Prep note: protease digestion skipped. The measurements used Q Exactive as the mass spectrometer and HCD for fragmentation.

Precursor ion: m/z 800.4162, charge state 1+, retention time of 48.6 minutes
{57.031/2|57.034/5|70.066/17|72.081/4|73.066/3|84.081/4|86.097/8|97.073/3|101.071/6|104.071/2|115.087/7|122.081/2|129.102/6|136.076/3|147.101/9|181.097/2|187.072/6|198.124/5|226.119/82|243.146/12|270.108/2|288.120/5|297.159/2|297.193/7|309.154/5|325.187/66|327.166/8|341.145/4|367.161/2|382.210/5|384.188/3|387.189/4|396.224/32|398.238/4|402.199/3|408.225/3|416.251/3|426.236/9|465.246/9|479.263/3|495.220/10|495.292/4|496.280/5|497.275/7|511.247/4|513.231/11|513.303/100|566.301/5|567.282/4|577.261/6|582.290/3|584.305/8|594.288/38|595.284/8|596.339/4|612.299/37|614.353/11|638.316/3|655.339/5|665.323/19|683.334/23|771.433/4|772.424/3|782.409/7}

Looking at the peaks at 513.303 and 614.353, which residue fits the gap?
Here the gap is 101.050, a match for threonine (T) with its residue mass of 101.048.

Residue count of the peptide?
8 residues long.

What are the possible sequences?
GETPQVAV
Assignment confidence: high, 99%

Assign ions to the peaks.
[(70.066, "imm(P)"), (72.081, "imm(V)"), (101.071, "imm(Q)"), (187.072, "b2"), (198.124, "PQ-CO internal"), (226.119, "PQ internal"), (288.120, "b3"), (309.154, "TPQ-H2O internal"), (325.187, "PQV internal"), (327.166, "TPQ internal"), (367.161, "b4-H2O"), (396.224, "PQVA internal"), (398.238, "y4-H2O"), (416.251, "y4"), (426.236, "TPQV internal"), (495.220, "b5-H2O"), (496.280, "y5-NH3"), (513.231, "b5"), (513.303, "y5"), (584.305, "a6"), (594.288, "b6-H2O"), (596.339, "y6-H2O"), (612.299, "b6"), (614.353, "y6"), (655.339, "a7"), (665.323, "b7-H2O"), (683.334, "b7"), (782.409, "p-H2O")]

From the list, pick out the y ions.
y4, y5 and y6.

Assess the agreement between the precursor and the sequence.
The deviation from the calculated m/z of 800.4149 is +1.7 ppm.